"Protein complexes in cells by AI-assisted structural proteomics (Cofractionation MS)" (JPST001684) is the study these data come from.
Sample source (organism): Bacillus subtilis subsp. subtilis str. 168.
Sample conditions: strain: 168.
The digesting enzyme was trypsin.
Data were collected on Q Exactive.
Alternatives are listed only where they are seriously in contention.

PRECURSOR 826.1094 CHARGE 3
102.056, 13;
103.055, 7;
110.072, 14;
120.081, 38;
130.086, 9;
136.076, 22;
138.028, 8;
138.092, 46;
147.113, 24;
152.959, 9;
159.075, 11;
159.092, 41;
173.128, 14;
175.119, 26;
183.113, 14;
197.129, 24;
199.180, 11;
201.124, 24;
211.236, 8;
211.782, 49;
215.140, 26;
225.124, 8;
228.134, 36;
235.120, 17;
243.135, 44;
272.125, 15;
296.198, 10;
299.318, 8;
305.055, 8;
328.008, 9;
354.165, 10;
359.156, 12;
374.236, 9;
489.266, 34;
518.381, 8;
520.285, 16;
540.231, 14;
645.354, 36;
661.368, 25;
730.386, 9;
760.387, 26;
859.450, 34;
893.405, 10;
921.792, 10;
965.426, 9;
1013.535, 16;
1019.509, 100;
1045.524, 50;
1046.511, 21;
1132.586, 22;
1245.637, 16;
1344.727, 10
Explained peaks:
1019.509,b10
1045.524,y9
138.092,y2^2+
159.092,imm. W
645.354,y6
228.134,int VQ
489.266,y4
859.450,y8
760.387,y7
661.368,b6
201.124,int VT
147.113,y1
1132.586,b11
235.120,b2
1245.637,y11
272.125,int VGD
183.113,int VT-18
110.072,imm. H
173.128,int VT-28
359.156,int SVGD
1344.727,y12
130.086,y1-17
730.386,b7-18
374.236,y3
Ranking:
1) HPLDVVSVGDIVTVWVDGVDVQK [0.99]
Modified residues: none
Chemical formula: C112H178N28O35
Theoretical neutral mass: 2475.3009 Da
Precursor mass error: +2.2 ppm
Intensity explained: 58%
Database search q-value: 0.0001
Protein: Uncharacterized protein YdcI (ydcI, O31489)
Protein positions: 688-710
Organism: Bacillus subtilis
Measured neutral mass: 2475.306 Da